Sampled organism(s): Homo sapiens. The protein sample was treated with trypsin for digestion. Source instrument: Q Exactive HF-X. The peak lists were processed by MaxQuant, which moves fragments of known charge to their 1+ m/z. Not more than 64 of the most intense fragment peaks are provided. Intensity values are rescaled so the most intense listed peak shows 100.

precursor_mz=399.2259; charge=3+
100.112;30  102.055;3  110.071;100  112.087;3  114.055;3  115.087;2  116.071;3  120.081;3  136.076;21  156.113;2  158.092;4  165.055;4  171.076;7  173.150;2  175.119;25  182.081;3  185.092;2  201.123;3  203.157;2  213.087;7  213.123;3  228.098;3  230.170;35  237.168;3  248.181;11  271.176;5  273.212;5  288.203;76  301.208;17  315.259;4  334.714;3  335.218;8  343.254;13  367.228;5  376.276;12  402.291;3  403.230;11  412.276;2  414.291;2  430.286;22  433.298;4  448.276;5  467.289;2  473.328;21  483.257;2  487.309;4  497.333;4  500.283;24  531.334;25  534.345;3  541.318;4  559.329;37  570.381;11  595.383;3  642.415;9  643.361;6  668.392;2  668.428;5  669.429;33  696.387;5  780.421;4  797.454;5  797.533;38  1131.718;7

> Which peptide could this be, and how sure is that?
[TMT6plex]-LSEHPDIR, probability 99%

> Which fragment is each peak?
{"175.12": "y1+", "288.20": "y2+", "403.23": "y3+", "500.28": "y4+", "343.25": "b1+", "430.29": "b2+", "559.33": "b3+", "696.39": "b4+", "158.09": "y1-NH3+", "271.18": "y2-NH3+", "483.26": "y4-NH3+", "412.28": "b2-H2O+", "541.32": "b3-H2O+", "315.26": "a1+", "402.29": "a2+", "531.33": "a3+", "668.39": "a4+", "185.09": "int PD-CO", "213.09": "int PD", "102.06": "immonium E", "110.07": "immonium H", "112.09": "immonium R-NH3", "230.17": "tag ion"}